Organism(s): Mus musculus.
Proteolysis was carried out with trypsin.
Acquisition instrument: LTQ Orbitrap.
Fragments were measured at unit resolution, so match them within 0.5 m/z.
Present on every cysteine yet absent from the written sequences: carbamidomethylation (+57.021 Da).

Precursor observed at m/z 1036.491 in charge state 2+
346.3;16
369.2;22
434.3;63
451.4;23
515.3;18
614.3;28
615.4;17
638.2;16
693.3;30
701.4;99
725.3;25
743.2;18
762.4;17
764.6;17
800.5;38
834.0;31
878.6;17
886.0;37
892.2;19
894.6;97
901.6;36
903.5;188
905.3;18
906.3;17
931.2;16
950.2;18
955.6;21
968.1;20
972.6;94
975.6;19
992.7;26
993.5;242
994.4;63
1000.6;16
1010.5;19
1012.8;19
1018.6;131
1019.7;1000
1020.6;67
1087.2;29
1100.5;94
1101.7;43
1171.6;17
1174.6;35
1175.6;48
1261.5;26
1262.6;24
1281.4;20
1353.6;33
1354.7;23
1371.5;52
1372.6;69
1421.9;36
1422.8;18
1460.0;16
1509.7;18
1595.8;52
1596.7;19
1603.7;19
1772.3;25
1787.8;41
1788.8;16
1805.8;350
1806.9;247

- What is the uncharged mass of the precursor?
  The expression (m/z − 1.00728) × 2 evaluates to 2070.967 Da.

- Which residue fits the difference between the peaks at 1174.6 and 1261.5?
  They sit 86.9 apart, and that matches serine (S) (residue mass 87.0).

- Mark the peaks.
  * 451.4 = y4
* 614.3 = y5 +Y
* 701.4 = y6 +S
* 800.5 = y7 +V
* 901.6 = y8 +T
* 972.6 = y9 +A
* 1174.6 = y11 +SD
* 1261.5 = y12 +S
* 1421.9 = y13 +C
* 1595.8 = y15 +SS
* 1805.8 = y17 +PL
* 903.5 = y17 2+
* 1100.5 = b10
* 1371.5 = b13 +ATV
* 434.3 = y4-NH3
* 955.6 = y9-NH3
* 1787.8 = y17-H2O
* 894.6 = y17-H2O 2+
* 1353.6 = b13-H2O
* 1101.7 = b10 iso1
* 1262.6 = y12 iso1
* 1354.7 = b13-H2O iso1
* 1422.8 = y13 iso1
* 1596.7 = y15 iso1

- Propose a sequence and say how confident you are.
  HEPLSSCSSDATVSYANLK[Label:13C(6)]
Match confidence: 99%